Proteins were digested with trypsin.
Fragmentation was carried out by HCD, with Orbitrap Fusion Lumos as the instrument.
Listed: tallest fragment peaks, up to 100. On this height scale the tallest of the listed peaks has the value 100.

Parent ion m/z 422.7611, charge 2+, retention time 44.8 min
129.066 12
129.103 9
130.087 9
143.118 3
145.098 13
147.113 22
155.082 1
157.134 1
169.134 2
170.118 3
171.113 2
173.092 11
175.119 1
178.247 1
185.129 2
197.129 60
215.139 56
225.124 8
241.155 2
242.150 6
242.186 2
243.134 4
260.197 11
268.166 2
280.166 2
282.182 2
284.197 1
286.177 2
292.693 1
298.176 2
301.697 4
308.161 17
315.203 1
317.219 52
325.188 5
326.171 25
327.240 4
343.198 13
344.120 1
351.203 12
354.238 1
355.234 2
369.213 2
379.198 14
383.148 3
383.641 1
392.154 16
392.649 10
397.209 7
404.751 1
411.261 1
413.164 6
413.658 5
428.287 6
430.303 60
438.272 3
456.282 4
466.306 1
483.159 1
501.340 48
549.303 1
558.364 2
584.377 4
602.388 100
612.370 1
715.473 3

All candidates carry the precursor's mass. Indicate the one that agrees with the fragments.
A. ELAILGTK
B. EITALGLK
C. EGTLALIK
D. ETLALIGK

Which one? B, EITALGLK. For the b and y ions, the match counts are 5 for A, 9 for B, 3 for C and 5 for D.

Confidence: firm
Ion assignments: 147.113: y1, 260.197: y2, 317.219: y3, 430.303: y4, 501.340: y5, 602.388: y6, 301.697: y6++, 715.473: y7, 243.134: b2, 129.103: y1-H2O, 130.087: y1-NH3, 242.186: y2-H2O, 584.377: y6-H2O, 292.693: y6-H2O++, 225.124: b2-H2O, 326.171: b3-H2O, 397.209: b4-H2O, 215.139: a2, 143.118: int. LG-CO, 145.098: int. TA-CO, 155.082: int. TA-H2O, 157.134: int. AL-CO, 171.113: int. LG, 173.092: int. TA, 185.129: int. AL, 242.150: int. ALG, 268.166: int. ITA-H2O, 284.197: int. LGL, 286.177: int. ITA, 343.198: int. TALG, 355.234: int. ALGL